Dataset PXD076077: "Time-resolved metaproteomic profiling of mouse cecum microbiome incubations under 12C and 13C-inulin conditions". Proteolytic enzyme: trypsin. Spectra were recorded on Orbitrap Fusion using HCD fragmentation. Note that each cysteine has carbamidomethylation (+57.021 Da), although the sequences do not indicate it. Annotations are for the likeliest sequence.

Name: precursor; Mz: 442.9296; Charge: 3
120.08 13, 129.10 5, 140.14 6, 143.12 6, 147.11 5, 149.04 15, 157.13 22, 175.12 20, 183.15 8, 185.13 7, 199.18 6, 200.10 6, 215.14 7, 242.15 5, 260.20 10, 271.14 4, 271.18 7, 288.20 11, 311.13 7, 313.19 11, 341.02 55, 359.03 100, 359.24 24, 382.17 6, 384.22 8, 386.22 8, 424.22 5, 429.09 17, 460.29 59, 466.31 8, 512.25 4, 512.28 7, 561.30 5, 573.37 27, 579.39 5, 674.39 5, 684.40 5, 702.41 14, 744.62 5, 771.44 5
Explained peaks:
mz,ion
175.12,y1+ +R
288.20,y2+ +I
359.24,y3+ +A
460.29,y4+ +T
573.37,y5+ +I
702.41,y6+ +E
185.13,b2+ +AL
313.19,b3+ +Q
384.22,b4+ +A
512.28,b6+ +AG
271.18,y2-NH3+
684.40,y6-H2O+
157.13,a2+
200.10,internal-QA
215.14,internal-IT
242.15,internal-LQ
271.14,internal-QAA
Match: ALQAAGLEITAIR
ID confidence: very high, 99%
Modifications: none; Intensity explained: 44%; Backbone bonds with an ion: 10 of 12; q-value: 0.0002; Precursor neutral mass: 1325.767 Da; Stretches of unproven order: A1-L2, A5-G6